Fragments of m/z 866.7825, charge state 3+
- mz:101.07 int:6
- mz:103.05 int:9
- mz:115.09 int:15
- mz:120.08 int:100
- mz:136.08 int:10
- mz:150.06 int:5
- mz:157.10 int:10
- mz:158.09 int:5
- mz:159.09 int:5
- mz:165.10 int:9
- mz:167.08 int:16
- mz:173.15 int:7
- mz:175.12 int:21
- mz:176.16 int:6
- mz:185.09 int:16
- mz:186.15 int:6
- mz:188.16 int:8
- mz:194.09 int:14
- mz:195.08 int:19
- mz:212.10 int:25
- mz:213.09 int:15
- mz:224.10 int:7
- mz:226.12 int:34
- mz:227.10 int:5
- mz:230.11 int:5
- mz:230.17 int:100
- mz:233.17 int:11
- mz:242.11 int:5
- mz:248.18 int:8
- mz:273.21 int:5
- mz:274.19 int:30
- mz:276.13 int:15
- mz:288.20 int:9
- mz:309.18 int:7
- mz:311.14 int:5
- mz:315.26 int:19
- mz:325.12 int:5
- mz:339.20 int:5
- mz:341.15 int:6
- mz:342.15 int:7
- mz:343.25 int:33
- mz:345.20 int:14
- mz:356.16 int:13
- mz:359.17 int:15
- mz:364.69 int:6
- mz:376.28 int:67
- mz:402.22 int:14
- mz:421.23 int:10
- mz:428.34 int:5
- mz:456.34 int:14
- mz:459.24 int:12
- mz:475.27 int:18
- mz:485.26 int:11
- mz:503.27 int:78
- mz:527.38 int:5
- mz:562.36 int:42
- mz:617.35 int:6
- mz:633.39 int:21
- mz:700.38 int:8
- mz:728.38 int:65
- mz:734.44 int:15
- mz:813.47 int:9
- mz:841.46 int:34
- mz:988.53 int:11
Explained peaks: y1 +K(tmt) at 376.28 | y2 +W at 562.36 | y3 +A at 633.39 | y4 +T at 734.44 | b1 +(tmt)-D at 345.20 | b2 +G at 402.22 | b3 +T at 503.27 | b5 +PQ at 728.38 | b6 +L at 841.46 | b7 +F at 988.53 | b3-H2O at 485.26 | a3 at 475.27 | a5 at 700.38 | a6 at 813.47 | int. PS-CO at 157.10 | int. PS-H2O at 167.08 | int. PS at 185.09 | int. QT-H2O at 212.10 | int. PSG-H2O at 224.10 | int. PQ at 226.12 | int. EP at 227.10 | int. QT at 230.11 | int. PSG at 242.11 | int. FQ at 276.13 | int. PQL at 339.20 | int. PSGN at 356.16 | int. TAW at 359.17 | Imm-Q at 101.07 | Imm-F at 120.08 | Imm-Y at 136.08 | Imm-W at 159.09 | cleaved tag at 230.17
Peptide call: (tmt)-DGTPQLFQTEPSGNYTAWK(tmt) (almost certain)
Modified residues: a TMT 6/10/11-plex tag on the N-terminus and a TMT 6/10/11-plex tag on K19
Formula: C112[13C]8H178N26[15N]2O36
Monoisotopic mass: 2597.3168 Da
Error: +3.4 ppm
Backbone bonds with an ion: 10 of 18
Precursor neutral mass: 2597.326 Da

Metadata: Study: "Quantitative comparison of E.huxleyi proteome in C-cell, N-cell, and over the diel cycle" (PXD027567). The sample derives from Emiliania huxleyi. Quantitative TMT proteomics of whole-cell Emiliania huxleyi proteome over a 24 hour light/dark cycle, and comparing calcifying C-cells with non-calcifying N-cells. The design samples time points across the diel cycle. The digestion used trypsin. Acquisition details: instrument Q Exactive HF, fragmentation HCD.